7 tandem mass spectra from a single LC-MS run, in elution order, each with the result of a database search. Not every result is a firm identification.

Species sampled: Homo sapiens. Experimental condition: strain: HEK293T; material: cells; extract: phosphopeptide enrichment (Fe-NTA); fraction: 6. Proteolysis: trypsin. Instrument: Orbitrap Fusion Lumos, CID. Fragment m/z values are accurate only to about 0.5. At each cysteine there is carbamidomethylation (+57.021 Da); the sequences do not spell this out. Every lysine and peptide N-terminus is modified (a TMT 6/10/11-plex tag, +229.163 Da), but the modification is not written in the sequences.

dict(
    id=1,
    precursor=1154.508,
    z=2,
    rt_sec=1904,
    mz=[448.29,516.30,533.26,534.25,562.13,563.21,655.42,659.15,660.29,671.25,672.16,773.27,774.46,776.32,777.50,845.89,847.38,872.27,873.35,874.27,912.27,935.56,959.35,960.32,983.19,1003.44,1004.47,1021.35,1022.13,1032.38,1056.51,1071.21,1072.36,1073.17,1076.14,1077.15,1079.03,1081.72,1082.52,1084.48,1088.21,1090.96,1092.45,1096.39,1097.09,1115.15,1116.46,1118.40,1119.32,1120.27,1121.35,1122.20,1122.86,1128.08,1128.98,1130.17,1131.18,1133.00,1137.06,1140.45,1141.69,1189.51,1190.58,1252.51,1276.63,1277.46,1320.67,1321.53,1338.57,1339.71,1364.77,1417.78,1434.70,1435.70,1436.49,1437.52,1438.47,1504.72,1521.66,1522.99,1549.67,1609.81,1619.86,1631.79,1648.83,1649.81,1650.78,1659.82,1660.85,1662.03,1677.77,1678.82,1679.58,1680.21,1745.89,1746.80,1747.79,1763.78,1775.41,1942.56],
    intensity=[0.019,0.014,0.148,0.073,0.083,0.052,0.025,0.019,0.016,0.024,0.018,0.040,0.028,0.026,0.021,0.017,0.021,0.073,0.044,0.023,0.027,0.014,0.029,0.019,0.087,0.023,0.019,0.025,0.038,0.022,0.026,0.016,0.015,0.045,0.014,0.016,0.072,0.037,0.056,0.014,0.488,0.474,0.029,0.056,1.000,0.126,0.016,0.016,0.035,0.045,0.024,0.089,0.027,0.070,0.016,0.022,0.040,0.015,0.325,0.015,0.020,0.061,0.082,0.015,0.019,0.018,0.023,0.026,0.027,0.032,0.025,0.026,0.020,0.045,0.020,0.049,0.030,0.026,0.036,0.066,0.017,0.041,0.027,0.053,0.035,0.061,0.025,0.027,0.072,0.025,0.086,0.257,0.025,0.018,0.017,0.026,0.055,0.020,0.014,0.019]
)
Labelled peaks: 533.26 [y5+], 1032.38 [y10+], 1119.32 [y11+], 1649.81 [y16+], 1746.80 [y17+], 562.13 [b3+], 773.27 [b5+], 872.27 [b6+], 959.35 [b7+], 1189.51 [b9+], 1276.63 [b10+], 1434.70 [b12+], 1521.66 [b13+], 776.32 [y8-H3PO4+], 847.38 [y9-H3PO4+], 1021.35 [y11-H3PO4+], 1338.57 [y14-H3PO4+], 1437.52 [y15-H3PO4+], 1648.83 [y17-H3PO4+], 1417.78 [b12-NH3+], 1504.72 [b13-NH3+], 1677.77 [b15-H3PO4+], 1747.79 [a15+], 873.35 [b6+ M+1], 960.32 [b7+ M+1], 1277.46 [b10+ M+1], 1438.47 [y15-H3PO4+ M+1], 1650.78 [y16+ M+1]
Suggested sequence: SMNPNVSMVSSASSS[Phospho]PSSSR [fairly high, 85%]; else SMNPNVSMVSSASS[Phospho]SPSSSR [very low, 10%]
The fragments leave the site open.
Modified residues: phosphorylation on S15
Backbone bonds with an ion: 10 of 19
Species: Homo sapiens
Stretches of unproven order: S1-N3, M8-V9, S11-A12, S14-S15, P16-R20

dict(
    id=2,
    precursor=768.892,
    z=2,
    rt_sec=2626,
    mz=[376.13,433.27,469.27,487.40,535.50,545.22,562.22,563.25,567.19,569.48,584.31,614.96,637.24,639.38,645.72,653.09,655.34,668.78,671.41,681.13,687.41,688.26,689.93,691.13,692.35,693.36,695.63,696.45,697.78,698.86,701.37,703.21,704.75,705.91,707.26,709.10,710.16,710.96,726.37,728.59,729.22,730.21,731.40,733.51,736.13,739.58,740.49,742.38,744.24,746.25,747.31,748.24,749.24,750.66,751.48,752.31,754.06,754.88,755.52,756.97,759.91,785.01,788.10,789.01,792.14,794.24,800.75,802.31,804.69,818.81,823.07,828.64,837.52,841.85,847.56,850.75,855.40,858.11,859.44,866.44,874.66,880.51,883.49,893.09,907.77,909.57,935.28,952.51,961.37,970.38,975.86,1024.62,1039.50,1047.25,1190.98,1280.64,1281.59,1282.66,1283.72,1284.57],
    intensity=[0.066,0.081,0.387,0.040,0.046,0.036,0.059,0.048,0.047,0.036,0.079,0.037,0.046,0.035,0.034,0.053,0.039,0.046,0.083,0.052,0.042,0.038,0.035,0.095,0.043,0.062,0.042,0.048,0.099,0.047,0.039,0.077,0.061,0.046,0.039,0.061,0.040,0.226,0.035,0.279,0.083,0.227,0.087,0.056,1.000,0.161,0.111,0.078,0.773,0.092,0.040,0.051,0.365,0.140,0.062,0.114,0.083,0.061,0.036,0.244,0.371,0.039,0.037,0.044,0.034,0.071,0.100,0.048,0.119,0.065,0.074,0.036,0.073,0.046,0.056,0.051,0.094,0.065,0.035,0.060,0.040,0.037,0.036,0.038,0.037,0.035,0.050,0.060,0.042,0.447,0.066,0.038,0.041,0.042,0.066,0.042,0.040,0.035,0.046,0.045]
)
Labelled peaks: 487.40 [y4+], 584.31 [y5+], 671.41 [y6+], 970.38 [y9+], 866.44 [b6+], 1039.50 [y10-H3PO4+], 637.24 [b5-H3PO4+], 469.27 [b3-H3PO4+ or y4-H2O+], 855.40 [b7-H3PO4+ or y8-H2O+], 759.91 [precursor-H2O++]
Suggested sequence: GLS[Phospho]PAMSPALQR [high, 98%]
Modified residues: phosphorylation on S3
Backbone bonds with an ion: 4 of 11
Species: Homo sapiens
Stretches of unproven order: G1-S3, P4-M6, A9-R12

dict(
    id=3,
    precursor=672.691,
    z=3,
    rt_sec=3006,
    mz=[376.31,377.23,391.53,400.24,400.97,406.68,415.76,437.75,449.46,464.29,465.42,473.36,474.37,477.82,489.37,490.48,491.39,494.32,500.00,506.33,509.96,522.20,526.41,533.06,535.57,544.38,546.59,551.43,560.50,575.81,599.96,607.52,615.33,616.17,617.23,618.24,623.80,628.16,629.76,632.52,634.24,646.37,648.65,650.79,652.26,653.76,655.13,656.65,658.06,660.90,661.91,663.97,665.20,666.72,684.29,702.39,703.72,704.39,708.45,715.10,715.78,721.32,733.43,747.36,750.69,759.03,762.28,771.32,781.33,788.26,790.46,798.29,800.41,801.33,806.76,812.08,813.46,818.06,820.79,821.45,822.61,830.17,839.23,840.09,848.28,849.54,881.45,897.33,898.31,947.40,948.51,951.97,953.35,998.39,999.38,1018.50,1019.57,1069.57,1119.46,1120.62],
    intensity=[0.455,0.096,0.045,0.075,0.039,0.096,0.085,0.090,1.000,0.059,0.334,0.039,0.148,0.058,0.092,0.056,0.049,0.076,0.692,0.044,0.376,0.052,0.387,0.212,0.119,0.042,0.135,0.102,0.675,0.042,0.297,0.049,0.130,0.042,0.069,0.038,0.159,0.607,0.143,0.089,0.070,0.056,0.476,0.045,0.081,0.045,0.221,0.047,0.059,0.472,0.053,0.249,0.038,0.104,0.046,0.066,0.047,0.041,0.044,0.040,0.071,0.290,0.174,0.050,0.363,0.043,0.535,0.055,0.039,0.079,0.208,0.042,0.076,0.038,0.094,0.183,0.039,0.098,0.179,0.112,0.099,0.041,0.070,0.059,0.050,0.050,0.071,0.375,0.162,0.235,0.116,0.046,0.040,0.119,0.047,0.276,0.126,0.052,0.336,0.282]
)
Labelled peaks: 376.31 [y1+], 489.37 [y2+], 800.41 [y5+], 897.33 [y6+], 998.39 [y7+], 500.00 [y7++], 646.37 [b4+], 747.36 [b5+], 848.28 [b6+], 947.40 [b7+], 474.37 [b7++], 1018.50 [b8+], 509.96 [b8++], 1119.46 [b9+], 560.50 [b9++], 652.26 [b11++], 820.79 [b14++], 615.33 [y4-H3PO4+], 702.39 [y5-H3PO4+], 465.42 [b7-H2O++], 551.43 [b9-H2O++], 599.96 [b10-H2O++], 666.72 [precursor-H2O+++], 377.23 [y1+ M+1], 616.17 [y4-H3PO4+ M+1], 801.33 [y5+ M+1], 898.31 [y6+ M+1], 948.51 [b7+ M+1], 999.38 [y7+ M+1], 1019.57 [b8+ M+1], 1120.62 [b9+ M+1]
Suggested sequence: TDLSTTVATPSS[Phospho]GLK [fairly high, 85%]; else TDLSTTVATPS[Phospho]SGLK [very low, 10%]
The fragments leave the site open.
Modified residues: phosphorylation on S12
Backbone bonds with an ion: 10 of 14
Species: Homo sapiens
Stretches of unproven order: T1-S4, S12-G13

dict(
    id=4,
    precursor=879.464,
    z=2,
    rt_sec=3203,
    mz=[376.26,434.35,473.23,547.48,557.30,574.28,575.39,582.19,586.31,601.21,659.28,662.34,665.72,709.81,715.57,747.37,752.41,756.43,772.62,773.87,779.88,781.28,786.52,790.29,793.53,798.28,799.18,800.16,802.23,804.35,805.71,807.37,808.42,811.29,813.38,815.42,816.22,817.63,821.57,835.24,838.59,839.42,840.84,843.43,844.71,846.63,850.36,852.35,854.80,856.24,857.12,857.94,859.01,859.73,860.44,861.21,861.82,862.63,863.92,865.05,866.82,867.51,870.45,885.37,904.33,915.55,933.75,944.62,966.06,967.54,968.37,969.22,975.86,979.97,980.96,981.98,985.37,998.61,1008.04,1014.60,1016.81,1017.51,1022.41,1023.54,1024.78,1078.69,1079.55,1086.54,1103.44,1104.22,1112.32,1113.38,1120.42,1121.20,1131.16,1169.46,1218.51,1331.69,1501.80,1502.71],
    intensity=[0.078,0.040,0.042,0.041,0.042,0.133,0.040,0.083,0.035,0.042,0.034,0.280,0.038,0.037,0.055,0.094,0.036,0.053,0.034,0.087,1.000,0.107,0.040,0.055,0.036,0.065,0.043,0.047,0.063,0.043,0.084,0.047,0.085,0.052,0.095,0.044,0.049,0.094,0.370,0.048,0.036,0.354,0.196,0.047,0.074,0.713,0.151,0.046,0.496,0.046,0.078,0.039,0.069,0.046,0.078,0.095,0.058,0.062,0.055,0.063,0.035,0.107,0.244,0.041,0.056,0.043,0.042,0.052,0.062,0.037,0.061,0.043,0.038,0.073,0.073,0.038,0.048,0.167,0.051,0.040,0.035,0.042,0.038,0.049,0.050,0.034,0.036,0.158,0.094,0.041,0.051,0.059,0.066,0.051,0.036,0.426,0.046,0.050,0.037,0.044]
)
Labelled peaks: 376.26 [y1+], 574.28 [y3+], 854.80 [y5+], 434.35 [b2+], 662.34 [b4+], 790.29 [b5+], 904.33 [b6+], 1017.51 [b7+], 756.43 [y5-H3PO4+], 998.61 [y7-H3PO4+], 1079.55 [y7-NH3+], 1086.54 [b8-H3PO4+], 575.39 [y3+ M+1]
Suggested sequence: GFIDQNLS[Phospho]PTK [high, 98%]
Modified residues: phosphorylation on S8
Backbone bonds with an ion: 7 of 10
Species: Homo sapiens
Stretches of unproven order: G1-F2, I3-D4, P9-T10

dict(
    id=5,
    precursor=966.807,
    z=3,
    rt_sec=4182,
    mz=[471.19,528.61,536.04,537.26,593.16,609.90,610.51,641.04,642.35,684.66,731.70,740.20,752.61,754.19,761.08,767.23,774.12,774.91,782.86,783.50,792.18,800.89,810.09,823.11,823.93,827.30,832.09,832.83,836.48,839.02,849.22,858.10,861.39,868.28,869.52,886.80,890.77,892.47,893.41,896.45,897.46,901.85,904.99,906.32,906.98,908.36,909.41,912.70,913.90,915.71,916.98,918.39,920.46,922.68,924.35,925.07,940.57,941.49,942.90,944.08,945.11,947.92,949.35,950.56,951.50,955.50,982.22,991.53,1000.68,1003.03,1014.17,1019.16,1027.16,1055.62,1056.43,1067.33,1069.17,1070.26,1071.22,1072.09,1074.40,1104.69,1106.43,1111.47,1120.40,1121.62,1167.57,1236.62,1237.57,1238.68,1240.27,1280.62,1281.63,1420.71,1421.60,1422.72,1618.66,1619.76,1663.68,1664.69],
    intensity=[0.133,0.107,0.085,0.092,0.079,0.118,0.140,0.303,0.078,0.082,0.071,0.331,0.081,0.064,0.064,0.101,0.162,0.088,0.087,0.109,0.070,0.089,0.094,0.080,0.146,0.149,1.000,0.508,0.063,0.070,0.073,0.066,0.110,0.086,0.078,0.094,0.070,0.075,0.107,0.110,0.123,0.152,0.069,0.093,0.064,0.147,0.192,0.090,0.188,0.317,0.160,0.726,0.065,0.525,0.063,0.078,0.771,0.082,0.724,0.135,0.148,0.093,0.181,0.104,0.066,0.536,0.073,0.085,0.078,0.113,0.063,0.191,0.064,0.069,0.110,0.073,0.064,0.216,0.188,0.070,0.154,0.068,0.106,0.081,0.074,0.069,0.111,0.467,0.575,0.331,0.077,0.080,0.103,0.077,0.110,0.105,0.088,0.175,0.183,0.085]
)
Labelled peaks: 1070.26 [y10+], 1280.62 [y12+], 641.04 [y12++], 740.20 [y14++], 783.50 [y15++], 832.09 [y16++], 913.90 [y17++], 1074.40 [y20++], 471.19 [b2+], 752.61 [b5+], 1236.62 [b9+], 1420.71 [b11+], 1618.66 [b13+], 810.09 [b13++], 642.35 [y13-H3PO4++], 897.46 [b6-H2O+], 800.89 [b13-H2O++]
Suggested sequence: QLPPSYGTYPSPTPLGPGSTSS[Phospho]LER [very low, 30%]; else QLPPSYGTYPSPTPLGPGSTS[Phospho]SLER [very low, 30%]; else QLPPSYGTYPSPTPLGPGS[Phospho]TSSLER [very low, 15%]; else QLPPSYGTYPSPTPLGPGST[Phospho]SSLER [very low, 15%]
The fragments leave the site open.
Species: Homo sapiens

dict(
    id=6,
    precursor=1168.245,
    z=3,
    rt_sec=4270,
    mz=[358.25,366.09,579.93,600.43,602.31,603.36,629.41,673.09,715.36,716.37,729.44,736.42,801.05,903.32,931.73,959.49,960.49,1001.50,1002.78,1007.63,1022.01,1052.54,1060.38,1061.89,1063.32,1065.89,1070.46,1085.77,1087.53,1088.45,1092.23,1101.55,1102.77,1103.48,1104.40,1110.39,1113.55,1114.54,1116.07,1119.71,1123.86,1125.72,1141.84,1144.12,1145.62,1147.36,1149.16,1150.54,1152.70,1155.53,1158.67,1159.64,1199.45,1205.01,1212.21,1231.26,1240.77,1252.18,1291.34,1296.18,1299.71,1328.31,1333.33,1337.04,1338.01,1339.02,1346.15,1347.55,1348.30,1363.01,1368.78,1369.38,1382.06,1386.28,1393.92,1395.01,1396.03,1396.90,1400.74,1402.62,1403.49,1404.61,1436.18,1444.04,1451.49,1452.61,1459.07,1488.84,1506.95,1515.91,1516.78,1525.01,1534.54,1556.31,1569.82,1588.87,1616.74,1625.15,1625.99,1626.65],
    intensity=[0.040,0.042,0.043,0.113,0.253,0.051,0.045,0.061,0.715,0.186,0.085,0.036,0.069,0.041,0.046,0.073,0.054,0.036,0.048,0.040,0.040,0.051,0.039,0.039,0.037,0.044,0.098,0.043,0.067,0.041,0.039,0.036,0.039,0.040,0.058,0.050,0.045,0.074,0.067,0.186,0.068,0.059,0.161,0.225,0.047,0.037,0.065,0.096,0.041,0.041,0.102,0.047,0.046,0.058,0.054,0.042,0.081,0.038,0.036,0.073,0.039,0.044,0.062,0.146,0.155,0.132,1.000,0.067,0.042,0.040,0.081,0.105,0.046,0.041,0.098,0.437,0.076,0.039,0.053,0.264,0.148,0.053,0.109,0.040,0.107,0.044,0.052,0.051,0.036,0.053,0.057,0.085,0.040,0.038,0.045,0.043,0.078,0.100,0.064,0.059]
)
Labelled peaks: 602.31 [y3+], 1158.67 [y6+], 729.44 [y9++], 1346.15 [y20++], 1395.01 [y21++], 1516.78 [y23++], 600.43 [b3+], 715.36 [b4+], 1150.54 [b8+], 1451.49 [b22++], 1240.77 [y7-NH3+], 1337.04 [y20-H2O++], 1052.54 [b8-H3PO4+], 801.05 [b13-H3PO4++], 1402.62 [b22-H3PO4++], 603.36 [y3+ M+1], 716.37 [b4+ M+1]
Suggested sequence: QLEDPNGS[Phospho]FSNAEMSELSVAQKPEK [medium, 70%]; else QLEDPNGSFS[Phospho]NAEMSELSVAQKPEK [very low, 25%]
The fragments leave the site open.
Species: Homo sapiens

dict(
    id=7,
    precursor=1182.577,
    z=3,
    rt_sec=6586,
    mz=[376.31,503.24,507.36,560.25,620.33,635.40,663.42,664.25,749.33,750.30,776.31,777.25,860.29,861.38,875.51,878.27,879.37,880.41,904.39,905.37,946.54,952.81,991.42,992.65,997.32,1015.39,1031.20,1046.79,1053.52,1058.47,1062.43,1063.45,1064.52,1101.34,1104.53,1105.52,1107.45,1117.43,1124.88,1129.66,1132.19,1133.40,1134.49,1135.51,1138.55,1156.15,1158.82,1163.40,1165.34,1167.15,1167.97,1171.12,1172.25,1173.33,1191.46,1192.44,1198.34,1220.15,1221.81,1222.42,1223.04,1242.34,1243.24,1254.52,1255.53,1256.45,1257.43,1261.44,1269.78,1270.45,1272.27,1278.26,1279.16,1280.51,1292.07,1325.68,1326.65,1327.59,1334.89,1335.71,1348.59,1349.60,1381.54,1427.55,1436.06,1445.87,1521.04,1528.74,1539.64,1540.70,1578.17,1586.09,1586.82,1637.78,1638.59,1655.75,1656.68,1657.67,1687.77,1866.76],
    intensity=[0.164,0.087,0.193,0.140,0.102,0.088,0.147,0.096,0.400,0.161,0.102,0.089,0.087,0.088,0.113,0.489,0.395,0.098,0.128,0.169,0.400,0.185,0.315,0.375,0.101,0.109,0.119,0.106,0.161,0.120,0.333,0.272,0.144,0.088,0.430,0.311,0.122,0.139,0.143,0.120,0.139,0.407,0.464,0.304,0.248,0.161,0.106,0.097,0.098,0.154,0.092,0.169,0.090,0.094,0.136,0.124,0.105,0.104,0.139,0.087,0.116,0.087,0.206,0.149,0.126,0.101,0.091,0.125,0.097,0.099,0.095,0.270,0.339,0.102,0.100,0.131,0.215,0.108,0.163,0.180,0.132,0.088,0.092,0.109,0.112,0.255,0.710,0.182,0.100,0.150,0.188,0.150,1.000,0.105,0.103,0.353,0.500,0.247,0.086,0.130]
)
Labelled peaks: 376.31 [y1+], 507.36 [y2+], 635.40 [y3+], 749.33 [y4+], 878.27 [y5+], 1062.43 [y7+], 1133.40 [y8+], 1134.49 [y18++], 1221.81 [y20++], 503.24 [b3+], 904.39 [b7+], 1104.53 [b9+], 1191.46 [b10+], 1655.75 [b14+], 1334.89 [b24++], 860.29 [y5-H2O+], 861.38 [y5-NH3+], 1261.44 [b11-NH3+], 1427.55 [b12-H2O+], 1325.68 [b24-H2O++], 991.42 [y6+ or b8+], 1278.26 [y21++ or b23++], 750.30 [y4+ M+1], 1105.52 [b9+ M+1], 1192.44 [b10+ M+1]
Suggested sequence: SADASQDSLSSS[Phospho]PLPLEMSSIAALENQMK [medium, 80%]; else SADASQDSLSS[Phospho]SPLPLEMSSIAALENQMK [very low, 10%]
The fragments leave the site open.
Species: Homo sapiens